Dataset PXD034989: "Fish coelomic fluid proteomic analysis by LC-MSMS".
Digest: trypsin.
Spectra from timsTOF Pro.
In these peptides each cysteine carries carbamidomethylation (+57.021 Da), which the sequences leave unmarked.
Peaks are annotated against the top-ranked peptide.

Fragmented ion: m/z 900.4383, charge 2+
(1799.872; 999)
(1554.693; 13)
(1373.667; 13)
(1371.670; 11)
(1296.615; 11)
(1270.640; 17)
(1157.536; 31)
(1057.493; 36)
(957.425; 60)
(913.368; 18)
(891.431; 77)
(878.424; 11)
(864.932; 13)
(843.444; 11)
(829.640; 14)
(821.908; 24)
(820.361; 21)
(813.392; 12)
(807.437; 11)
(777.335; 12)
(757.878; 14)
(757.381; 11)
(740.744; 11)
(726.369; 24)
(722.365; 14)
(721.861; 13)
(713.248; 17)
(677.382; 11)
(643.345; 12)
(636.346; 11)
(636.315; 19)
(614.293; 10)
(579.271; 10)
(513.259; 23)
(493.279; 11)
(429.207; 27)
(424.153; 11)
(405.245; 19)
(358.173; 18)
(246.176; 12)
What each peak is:
- 246.176: y2+
- 820.361: y7+
- 957.425: y8+
- 1157.536: y10+
- 579.271: y10++
- 1270.640: y11+
- 1371.670: y12+
- 721.861: y13++
- 757.381: y14++
- 864.932: y16++
- 358.173: b4+
- 429.207: b5+
- 643.345: b7+
- 843.444: b9+
- 1554.693: b15+
- 726.369: b8-H2O+
- 891.431: p-H2O++
- 1799.872: p+
- 722.365: y13++ isotope
- 757.878: y14++ isotope
Match: ASQAATLTVHESNEDVK
Certainty: firm
Elemental formula: C74H122N22O30 | Monoisotopic mass: 1798.8697 Da | Matched intensity: 82% | Bond coverage: 9 of 16 | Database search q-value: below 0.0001 | From protein: Titin-like (LOC113079385, A0A6P6NEK9) | Order taken from the database: S2-Q3, T8-V9, E11-D15, V16-K17